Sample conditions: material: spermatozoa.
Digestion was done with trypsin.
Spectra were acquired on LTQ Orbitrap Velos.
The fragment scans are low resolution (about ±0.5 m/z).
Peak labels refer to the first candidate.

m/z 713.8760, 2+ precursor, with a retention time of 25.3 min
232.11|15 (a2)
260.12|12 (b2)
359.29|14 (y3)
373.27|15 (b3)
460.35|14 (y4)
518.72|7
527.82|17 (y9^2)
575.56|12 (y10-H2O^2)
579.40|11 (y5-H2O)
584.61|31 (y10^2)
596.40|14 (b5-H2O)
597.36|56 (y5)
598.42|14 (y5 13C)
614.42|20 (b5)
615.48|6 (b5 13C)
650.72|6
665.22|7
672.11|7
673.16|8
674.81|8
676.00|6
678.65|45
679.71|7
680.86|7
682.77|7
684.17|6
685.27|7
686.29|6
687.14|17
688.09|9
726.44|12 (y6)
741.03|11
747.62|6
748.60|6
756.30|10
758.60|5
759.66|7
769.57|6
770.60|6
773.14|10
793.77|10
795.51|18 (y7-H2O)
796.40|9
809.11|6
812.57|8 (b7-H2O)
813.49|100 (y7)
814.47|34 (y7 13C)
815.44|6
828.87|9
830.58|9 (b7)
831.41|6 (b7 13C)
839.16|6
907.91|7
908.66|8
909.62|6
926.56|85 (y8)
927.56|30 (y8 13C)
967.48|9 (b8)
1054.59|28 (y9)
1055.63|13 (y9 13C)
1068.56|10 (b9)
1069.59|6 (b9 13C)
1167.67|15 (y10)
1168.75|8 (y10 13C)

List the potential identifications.
C[Carbamidomethyl]VLKISEHTPSR 99%